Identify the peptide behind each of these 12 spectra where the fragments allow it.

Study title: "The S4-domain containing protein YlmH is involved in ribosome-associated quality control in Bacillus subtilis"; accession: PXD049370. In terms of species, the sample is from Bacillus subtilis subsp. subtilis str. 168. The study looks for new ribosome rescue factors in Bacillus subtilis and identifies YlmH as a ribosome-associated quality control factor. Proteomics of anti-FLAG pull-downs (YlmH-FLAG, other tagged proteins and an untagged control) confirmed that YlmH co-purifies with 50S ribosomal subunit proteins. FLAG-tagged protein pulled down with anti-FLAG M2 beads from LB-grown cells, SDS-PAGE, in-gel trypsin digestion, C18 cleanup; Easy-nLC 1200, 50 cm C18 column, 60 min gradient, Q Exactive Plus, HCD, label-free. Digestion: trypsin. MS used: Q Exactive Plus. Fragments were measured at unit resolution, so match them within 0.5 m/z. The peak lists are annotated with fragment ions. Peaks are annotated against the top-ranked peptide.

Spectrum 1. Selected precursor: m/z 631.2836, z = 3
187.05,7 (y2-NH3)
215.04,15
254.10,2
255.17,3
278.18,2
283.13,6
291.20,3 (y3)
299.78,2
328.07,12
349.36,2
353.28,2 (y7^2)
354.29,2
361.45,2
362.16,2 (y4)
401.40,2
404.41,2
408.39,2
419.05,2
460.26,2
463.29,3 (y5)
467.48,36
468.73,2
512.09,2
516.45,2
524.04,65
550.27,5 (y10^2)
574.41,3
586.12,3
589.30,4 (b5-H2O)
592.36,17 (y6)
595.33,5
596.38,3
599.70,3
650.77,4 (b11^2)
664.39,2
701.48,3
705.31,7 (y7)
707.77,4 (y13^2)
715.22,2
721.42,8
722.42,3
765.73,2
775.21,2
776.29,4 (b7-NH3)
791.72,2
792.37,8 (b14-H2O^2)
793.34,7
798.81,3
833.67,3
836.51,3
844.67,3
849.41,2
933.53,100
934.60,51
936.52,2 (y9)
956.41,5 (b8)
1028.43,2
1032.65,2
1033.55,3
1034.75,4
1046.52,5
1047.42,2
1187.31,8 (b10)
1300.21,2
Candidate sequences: {"YNSIEGEYCQIETASGK": "very strong, 99%"}
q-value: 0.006; Source protein: Putative aminopeptidase YhfE (yhfE, O07603); Protein positions: 95-111

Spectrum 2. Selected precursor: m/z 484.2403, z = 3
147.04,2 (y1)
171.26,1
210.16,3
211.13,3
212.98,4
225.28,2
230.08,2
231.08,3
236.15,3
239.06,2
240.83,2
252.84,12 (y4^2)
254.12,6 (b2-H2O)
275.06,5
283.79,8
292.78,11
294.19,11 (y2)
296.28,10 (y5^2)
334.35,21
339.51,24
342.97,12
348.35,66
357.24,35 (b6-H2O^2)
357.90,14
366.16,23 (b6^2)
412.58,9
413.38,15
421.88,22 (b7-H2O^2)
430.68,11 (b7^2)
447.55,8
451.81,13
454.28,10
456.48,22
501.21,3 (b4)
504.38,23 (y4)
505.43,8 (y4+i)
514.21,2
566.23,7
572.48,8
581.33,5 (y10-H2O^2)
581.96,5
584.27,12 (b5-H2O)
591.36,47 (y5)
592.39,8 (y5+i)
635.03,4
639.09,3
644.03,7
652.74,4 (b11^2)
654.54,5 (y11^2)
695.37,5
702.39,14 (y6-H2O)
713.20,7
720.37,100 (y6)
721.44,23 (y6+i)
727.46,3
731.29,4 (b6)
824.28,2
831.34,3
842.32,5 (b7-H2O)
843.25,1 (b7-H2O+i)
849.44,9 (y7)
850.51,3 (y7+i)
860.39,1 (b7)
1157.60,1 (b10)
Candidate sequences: {"(+42.01)-TKDNTEESPIFK": "moderate, 75%"}

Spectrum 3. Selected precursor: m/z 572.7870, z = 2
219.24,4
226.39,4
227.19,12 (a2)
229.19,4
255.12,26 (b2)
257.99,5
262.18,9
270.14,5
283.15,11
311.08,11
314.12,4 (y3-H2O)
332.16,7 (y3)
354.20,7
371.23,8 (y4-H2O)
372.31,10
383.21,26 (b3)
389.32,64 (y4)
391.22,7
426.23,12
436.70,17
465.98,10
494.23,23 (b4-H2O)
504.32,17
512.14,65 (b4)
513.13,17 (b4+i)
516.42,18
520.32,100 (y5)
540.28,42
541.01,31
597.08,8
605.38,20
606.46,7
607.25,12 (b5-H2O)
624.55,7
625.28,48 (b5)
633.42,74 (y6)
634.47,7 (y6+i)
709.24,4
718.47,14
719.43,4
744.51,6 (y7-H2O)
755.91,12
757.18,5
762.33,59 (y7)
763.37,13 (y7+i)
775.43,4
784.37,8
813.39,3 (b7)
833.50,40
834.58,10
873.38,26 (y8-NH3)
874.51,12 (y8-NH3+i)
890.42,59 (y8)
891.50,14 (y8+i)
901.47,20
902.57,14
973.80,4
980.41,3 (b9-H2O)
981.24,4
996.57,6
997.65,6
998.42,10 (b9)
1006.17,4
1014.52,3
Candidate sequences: {"(+26.02)-LDQEIMGNAK": "moderate, 75%"}

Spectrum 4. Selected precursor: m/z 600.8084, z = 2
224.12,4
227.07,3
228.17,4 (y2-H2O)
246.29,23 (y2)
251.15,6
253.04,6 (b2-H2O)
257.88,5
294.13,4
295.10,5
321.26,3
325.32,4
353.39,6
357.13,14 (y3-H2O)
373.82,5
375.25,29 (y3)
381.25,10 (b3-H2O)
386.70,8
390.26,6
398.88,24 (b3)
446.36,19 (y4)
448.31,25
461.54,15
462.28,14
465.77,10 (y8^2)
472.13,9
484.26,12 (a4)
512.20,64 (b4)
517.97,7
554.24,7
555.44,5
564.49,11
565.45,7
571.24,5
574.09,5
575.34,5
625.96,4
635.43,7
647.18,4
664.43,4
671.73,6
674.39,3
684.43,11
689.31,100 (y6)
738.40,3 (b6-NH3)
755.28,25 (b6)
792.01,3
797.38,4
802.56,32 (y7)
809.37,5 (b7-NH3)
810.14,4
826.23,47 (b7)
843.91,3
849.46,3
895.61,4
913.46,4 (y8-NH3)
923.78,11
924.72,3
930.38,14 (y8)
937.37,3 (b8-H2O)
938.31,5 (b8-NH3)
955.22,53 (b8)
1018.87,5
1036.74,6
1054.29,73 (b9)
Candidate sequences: {"(+27.99)-LEQLNEAEVK": "strong, 90%"}
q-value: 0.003; Source protein: Repressor Rok (rok, O34857); Protein positions: 12-21

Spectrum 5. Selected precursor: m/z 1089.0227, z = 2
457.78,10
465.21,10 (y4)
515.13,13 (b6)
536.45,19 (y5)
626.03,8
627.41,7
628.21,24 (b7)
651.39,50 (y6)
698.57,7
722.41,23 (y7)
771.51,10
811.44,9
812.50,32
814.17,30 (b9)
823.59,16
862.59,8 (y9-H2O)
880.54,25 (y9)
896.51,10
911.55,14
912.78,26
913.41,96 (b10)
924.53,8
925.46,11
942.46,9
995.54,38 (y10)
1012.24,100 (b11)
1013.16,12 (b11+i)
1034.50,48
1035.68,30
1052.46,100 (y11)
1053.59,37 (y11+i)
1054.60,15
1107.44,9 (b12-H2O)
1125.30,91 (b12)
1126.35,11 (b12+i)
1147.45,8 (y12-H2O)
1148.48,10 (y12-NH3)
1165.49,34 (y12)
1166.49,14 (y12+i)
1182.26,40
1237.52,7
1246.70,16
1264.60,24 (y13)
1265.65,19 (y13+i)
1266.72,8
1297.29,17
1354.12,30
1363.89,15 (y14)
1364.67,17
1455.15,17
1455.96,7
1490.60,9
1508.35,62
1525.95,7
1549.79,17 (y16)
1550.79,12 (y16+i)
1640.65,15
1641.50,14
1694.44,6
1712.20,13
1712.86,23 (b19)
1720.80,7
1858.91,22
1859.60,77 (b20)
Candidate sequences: {"(+27.99)-TADAAGLDAVVLGDGTADAFNGK": "strong, 90%"}
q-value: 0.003; Source protein: 23S rRNA (guanosine(2553)-2'-O)-methyltransferase RlmP (rlmP, P94538); Protein positions: 124-146

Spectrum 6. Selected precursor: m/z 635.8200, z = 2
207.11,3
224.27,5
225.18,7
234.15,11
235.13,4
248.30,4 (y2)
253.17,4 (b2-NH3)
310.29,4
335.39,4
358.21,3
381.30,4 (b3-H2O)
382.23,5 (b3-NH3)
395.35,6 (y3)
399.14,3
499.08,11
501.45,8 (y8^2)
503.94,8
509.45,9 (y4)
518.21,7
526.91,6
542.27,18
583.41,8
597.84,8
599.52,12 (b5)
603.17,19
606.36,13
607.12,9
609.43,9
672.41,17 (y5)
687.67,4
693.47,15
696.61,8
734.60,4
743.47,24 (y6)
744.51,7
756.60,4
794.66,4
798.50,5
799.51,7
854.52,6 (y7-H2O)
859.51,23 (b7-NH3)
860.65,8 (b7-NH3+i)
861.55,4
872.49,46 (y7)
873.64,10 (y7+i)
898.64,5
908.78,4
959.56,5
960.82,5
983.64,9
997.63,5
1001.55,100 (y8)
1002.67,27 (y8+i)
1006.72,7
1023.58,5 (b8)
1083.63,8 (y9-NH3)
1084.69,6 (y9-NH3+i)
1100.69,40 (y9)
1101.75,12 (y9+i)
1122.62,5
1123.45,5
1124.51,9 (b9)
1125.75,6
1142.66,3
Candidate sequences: {"(+42.01)-KVEEAYNFTK": "strong, 90%"}
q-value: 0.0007; Source protein: Small ribosomal subunit protein uS2 (rpsB, P21464); Protein positions: 49-58

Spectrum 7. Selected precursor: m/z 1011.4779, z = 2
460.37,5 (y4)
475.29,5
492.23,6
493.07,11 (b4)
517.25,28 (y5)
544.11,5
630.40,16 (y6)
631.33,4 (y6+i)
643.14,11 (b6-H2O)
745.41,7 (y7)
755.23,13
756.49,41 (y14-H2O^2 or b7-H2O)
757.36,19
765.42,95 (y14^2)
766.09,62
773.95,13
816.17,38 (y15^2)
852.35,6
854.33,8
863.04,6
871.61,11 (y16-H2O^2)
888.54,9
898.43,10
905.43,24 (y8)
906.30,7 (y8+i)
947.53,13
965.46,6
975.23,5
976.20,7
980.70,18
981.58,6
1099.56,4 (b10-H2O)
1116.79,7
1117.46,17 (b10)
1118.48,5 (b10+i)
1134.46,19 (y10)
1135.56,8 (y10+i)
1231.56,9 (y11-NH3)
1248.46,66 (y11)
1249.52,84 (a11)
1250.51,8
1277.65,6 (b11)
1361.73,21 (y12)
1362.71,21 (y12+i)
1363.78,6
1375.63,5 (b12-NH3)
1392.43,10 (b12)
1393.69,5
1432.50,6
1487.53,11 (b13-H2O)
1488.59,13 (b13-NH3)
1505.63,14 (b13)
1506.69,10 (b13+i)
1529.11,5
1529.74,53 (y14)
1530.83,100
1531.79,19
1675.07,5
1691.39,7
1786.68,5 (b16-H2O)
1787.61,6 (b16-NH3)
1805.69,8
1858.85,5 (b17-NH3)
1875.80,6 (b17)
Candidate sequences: {"FDQ(+0.98)TPALNQTC(+57.02)DIGEIAK": "strong, 90%"}
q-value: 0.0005; Source protein: Ribonuclease J2 (rnjB, O31760); Protein positions: 167-184

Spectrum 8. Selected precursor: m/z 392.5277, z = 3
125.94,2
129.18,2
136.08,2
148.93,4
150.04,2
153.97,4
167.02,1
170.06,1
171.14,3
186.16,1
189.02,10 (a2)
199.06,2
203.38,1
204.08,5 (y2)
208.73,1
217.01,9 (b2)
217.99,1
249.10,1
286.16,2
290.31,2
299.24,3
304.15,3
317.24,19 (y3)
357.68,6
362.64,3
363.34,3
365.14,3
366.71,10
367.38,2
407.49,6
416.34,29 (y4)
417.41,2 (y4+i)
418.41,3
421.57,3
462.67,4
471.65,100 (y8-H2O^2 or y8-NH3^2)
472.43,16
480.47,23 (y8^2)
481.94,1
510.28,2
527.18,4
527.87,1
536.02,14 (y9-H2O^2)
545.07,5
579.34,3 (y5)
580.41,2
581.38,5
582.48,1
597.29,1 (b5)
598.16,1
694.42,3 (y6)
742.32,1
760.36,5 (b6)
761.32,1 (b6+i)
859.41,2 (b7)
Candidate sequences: {"SQ(+0.98)QHDYVIGK": "strong, 85%", "SQQ(+0.98)HDYVIGK": "very weak, 10%"}
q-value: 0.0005; Source protein: Putative TrmH family tRNA/rRNA methyltransferase YacO (yacO, Q06753); Protein positions: 2-11

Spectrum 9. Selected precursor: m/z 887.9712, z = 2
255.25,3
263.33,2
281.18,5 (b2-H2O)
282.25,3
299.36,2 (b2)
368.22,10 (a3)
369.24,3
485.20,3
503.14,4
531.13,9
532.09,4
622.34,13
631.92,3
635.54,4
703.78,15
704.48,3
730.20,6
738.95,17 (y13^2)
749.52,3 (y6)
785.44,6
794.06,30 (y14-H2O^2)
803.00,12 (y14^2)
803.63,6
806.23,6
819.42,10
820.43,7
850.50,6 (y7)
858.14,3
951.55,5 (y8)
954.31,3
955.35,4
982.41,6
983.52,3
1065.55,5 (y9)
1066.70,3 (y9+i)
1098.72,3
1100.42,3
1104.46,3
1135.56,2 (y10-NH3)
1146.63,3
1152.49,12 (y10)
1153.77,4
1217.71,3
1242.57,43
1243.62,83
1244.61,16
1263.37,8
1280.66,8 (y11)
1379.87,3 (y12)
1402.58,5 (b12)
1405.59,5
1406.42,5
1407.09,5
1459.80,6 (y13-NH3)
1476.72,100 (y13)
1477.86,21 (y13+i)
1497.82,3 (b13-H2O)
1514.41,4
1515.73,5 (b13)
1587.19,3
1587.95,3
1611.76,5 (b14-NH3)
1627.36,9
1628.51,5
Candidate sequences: {"(+42.01)-KQPVQSNTTNFDILK": "strong, 90%"}
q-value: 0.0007; Source protein: Cell cycle protein GpsB (gpsB, P0CI74); Protein positions: 68-82

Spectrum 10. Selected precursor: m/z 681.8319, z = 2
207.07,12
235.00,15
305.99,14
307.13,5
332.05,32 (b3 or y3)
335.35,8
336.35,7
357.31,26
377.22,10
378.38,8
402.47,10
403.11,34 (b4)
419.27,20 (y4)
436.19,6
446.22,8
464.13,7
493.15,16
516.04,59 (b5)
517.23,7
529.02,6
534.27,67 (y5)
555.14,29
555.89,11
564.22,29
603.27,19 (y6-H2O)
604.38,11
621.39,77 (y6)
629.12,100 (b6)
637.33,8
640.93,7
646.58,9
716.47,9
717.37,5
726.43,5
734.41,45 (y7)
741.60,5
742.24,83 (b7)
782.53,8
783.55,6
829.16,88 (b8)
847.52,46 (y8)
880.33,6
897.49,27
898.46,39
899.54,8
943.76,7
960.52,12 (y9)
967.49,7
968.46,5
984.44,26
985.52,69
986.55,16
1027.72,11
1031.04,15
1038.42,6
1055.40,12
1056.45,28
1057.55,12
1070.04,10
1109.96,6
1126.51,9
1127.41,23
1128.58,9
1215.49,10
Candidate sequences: {"(+27.99)-MDGAIILSDSGQK": "strong, 90%"}
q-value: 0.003; Source protein: DNA integrity scanning protein DisA (disA, P37573); Protein positions: 76-88

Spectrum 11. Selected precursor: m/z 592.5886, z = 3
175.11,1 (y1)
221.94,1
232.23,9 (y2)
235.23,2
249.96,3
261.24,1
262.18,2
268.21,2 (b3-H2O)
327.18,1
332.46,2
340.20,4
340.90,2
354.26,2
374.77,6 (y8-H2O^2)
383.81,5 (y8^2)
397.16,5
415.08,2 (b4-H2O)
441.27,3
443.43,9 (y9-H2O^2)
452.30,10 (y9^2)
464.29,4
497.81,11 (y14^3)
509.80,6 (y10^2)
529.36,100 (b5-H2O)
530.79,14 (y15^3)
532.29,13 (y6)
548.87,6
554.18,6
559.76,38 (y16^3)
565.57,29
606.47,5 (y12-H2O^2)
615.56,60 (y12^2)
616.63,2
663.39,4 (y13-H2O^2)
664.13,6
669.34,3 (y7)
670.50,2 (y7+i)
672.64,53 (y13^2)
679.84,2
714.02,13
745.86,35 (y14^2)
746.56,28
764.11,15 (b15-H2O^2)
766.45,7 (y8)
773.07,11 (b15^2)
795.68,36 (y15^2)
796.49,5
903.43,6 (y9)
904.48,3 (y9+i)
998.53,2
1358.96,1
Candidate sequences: {"(+42.01)-GSVM(+15.99)NPNDHPHGGGEGR": "moderate, 80%"}

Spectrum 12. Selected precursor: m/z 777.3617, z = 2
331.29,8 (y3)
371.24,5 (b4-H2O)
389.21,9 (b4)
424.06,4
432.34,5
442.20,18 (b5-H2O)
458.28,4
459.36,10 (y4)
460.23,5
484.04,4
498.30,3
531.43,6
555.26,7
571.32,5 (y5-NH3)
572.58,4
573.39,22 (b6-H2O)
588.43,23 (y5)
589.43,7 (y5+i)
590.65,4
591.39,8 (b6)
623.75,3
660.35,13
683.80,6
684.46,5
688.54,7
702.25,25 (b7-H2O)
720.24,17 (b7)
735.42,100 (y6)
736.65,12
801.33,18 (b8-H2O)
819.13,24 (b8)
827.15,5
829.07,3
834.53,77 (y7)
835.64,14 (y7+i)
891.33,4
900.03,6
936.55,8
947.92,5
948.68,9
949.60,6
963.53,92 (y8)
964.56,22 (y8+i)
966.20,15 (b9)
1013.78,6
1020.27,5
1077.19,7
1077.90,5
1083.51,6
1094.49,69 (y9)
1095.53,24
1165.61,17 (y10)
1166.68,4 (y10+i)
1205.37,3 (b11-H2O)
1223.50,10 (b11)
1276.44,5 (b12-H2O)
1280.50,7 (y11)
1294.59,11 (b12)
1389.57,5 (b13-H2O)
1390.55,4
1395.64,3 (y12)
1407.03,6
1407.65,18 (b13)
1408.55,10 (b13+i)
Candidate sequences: {"TGN(+0.98)DAMEVFEQALK": "very strong, 98%"}
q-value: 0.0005; Source protein: Small ribosomal subunit protein uS7 (rpsG, P21469); Protein positions: 54-67